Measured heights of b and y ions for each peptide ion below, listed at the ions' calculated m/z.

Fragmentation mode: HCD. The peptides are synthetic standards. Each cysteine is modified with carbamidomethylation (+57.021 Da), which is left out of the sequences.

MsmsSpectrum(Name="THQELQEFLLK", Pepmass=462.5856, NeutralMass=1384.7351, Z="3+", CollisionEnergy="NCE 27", ions=[(147.113, 14.0, "y1"), (239.114, 18.0, "b2"), (248.611, 6.0, "b4²⁺"), (260.197, 23.0, "y2"), (260.678, 3.0, "y4²⁺"), (305.153, 7.0, "b5²⁺"), (367.172, 14.0, "b3"), (369.182, 3.0, "b6²⁺"), (373.281, 13.0, "y3"), (389.229, 2.0, "y6²⁺"), (433.704, 3.0, "b7²⁺"), (496.215, 100.0, "b4"), (520.349, 27.0, "y4"), (609.299, 34.0, "b5"), (649.392, 52.0, "y5"), (737.358, 7.0, "b6"), (777.451, 27.0, "y6"), (866.400, 4.0, "b7"), (1013.469, 2.0, "b8")])

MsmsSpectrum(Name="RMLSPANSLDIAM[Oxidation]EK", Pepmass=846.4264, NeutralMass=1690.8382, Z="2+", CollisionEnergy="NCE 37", ions=[(147.113, 17.0, "y1"), (276.155, 11.0, "y2"), (288.149, 1.0, "b2"), (385.703, 3.0, "b7²⁺"), (401.233, 5.0, "b3"), (423.191, 11.0, "y3"), (429.219, 11.0, "b8²⁺"), (485.761, 1.0, "b9²⁺"), (488.265, 13.0, "b4"), (494.228, 10.0, "y4"), (607.312, 5.0, "y5"), (656.355, 11.0, "b6"), (770.398, 12.0, "b7"), (857.430, 12.0, "b8"), (970.514, 7.0, "b9"), (1085.541, 100.0, "b10"), (1198.625, 11.0, "b11"), (1269.662, 15.0, "b12")])

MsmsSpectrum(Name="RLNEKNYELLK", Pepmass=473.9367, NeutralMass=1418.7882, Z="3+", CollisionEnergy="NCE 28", ions=[(147.113, 79.2, "y1"), (260.197, 29.2, "y2"), (270.192, 12.5, "b2"), (321.190, 8.3, "b5²⁺"), (373.281, 20.8, "y3"), (378.212, 29.2, "b6²⁺"), (384.235, 41.7, "b3"), (454.266, 16.7, "y7²⁺"), (459.743, 12.5, "b7²⁺"), (502.324, 20.8, "y4"), (513.278, 100.0, "b4"), (524.265, 37.5, "b8²⁺"), (580.807, 66.7, "b9²⁺"), (637.349, 20.8, "b10²⁺"), (641.373, 66.7, "b5"), (665.387, 70.8, "y5"), (755.416, 12.5, "b6"), (779.430, 95.8, "y6"), (907.525, 4.2, "y7"), (1047.522, 8.3, "b8"), (1160.606, 4.2, "b9")])